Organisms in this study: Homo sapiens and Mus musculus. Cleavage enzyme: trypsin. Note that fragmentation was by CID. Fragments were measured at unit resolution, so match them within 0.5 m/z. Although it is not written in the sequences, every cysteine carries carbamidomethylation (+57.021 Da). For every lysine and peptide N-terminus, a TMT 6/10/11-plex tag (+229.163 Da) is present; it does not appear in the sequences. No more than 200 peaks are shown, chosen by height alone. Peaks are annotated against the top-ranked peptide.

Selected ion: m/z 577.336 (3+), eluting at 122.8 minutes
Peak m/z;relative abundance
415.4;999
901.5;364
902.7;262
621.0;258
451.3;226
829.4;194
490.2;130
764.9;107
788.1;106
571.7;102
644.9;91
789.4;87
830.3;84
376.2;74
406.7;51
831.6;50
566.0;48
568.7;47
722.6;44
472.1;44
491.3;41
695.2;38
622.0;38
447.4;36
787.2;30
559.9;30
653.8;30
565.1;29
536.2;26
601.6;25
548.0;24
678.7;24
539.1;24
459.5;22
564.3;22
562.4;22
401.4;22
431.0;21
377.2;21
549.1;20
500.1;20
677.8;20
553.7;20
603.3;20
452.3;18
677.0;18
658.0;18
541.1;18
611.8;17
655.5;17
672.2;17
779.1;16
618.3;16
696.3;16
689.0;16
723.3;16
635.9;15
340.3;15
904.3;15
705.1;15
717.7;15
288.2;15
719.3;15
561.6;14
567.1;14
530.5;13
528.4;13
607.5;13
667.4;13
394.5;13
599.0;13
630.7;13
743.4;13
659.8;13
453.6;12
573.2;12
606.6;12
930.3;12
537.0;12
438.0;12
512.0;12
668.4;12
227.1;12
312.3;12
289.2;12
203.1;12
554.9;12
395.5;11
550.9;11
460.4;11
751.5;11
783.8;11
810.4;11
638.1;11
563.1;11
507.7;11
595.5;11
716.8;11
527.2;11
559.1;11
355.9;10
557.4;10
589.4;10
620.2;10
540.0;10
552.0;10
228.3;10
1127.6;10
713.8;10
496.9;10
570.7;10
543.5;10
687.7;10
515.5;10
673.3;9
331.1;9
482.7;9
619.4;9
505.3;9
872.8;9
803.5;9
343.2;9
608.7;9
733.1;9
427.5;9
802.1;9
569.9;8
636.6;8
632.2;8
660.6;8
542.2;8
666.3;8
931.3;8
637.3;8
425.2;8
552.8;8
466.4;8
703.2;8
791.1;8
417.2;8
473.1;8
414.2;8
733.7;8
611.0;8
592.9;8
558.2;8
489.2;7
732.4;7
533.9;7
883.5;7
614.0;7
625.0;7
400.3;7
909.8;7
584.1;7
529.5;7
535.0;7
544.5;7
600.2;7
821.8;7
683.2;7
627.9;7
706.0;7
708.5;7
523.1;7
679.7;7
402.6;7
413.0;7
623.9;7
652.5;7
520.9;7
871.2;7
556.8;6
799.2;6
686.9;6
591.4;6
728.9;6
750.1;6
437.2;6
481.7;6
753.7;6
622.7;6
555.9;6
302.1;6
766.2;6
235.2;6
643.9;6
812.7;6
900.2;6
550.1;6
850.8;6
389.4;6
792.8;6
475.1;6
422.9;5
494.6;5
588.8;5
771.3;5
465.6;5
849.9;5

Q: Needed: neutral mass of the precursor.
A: Mass (neutral) 1728.986 Da, computed as (m/z − 1.00728) × 3.

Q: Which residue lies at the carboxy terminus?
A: K, that is, lysine.

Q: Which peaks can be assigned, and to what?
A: 376.2 (y1), 490.2 (y2), 829.4 (y5), 415.4 (y5++), 901.5 (b6), 451.3 (b6++), 564.3 (b8++), 621.0 (b9++), 677.8 (b10++), 571.7 (p-H2O+++), 377.2 (y1 iso1), 491.3 (y2 iso1), 830.3 (y5 iso1)

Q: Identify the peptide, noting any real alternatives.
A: {"AVMEQIPEINK": "95%"}

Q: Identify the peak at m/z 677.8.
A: m/z 677.8 represents b10++, namely the first 10 residues (AVMEQIPEIN), charge 2+.

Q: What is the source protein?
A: Exportin-5 (Xpo5, Q924C1, Mus musculus), residues 1113 to 1123.

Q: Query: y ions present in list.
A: y1, y2 and y5.